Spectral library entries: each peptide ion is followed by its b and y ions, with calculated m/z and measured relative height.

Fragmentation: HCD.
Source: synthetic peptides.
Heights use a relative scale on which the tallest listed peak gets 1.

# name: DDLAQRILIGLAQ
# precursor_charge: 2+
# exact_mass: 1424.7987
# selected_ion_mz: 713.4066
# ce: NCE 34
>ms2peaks
147.076,"1.00" y1
218.114,"1.00" y2
231.061,"0.05" b2
331.198,"0.04" y3
344.145,"0.08" b3
350.175,"0.03" b6^2
388.219,"0.11" y4
406.717,"0.04" b7^2
415.182,"0.04" b4
463.259,"0.04" b8^2
501.303,"0.06" y5
519.801,"0.01" b9^2
548.311,"0.04" b10^2
699.342,"0.12" b6
812.426,"0.11" b7
883.572,"0.04" y8
925.510,"0.28" b8
1011.631,"0.11" y9
1038.594,"0.31" b9
1082.668,"0.05" y10
1095.616,"0.41" b10
1208.700,"0.29" b11
1279.737,"0.23" b12
END

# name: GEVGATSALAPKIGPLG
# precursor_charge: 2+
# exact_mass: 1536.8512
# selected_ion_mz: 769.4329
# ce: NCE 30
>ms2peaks
187.071,"0.18" b2
286.140,"0.11" b3
286.176,"0.10" y3
343.161,"0.07" b4
343.198,"0.09" y4
414.198,"0.09" b5
456.282,"0.10" y5
515.246,"0.11" b6
584.377,"0.07" y6
602.278,"0.02" b7
673.315,"0.04" b8
681.429,"1.00" y7
752.466,"0.46" y8
786.399,"0.04" b9
857.436,"0.02" b10
865.551,"0.33" y9
936.588,"0.15" y10
1023.620,"0.24" y11
1124.667,"0.18" y12
1195.704,"0.07" y13
1252.726,"0.08" y14
END

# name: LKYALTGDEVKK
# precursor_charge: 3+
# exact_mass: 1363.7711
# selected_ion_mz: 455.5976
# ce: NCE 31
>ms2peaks
147.113,"0.36" y1
187.642,"0.02" y3^2
242.186,"0.32" b2
252.163,"0.04" y4^2
275.208,"0.46" y2
309.676,"0.09" y5^2
338.187,"0.24" y6^2
345.713,"0.08" b6^2
374.276,"0.21" y3
388.711,"0.43" y7^2
405.250,"0.14" b3
445.253,"0.27" y8^2
476.287,"0.33" b4
480.772,"0.17" y9^2
503.319,"0.28" y4
562.303,"0.54" y10^2
589.371,"0.20" b5
618.346,"0.31" y5
626.351,"0.38" y11^2
675.367,"1.00" y6
690.419,"0.03" b6
747.440,"0.01" b7
776.415,"0.87" y7
862.467,"0.02" b8
889.499,"0.34" y8
960.536,"0.19" y9
991.509,"0.02" b9
1123.599,"0.04" y10
END

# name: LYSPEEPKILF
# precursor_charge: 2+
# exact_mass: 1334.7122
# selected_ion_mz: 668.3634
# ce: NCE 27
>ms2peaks
166.086,"0.26" y1
277.155,"0.78" b2
279.170,"0.22" y2
364.187,"0.43" b3
486.774,"0.96" y8^2
520.349,"0.02" y4
529.282,"0.02" b9^2
530.290,"0.73" y9^2
585.824,"0.03" b10^2
590.282,"0.02" b5
611.821,"0.02" y10^2
617.402,"0.50" y5
719.325,"0.06" b6
746.445,"0.15" y6
875.487,"0.14" y7
944.472,"0.04" b8
972.540,"1.00" y8
1057.556,"0.17" b9
1059.572,"0.93" y9
1170.641,"0.09" b10
1222.635,"0.09" y10
END

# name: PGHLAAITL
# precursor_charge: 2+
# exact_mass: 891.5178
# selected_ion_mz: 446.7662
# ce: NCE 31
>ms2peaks
132.102,"0.34" y1
233.150,"0.58" y2
238.634,"0.05" b5^2
274.153,"0.13" b6^2
292.140,"0.20" b3
405.224,"0.17" b4
476.262,"0.38" b5
547.299,"1.00" b6
660.383,"0.25" b7
761.430,"0.04" b8
END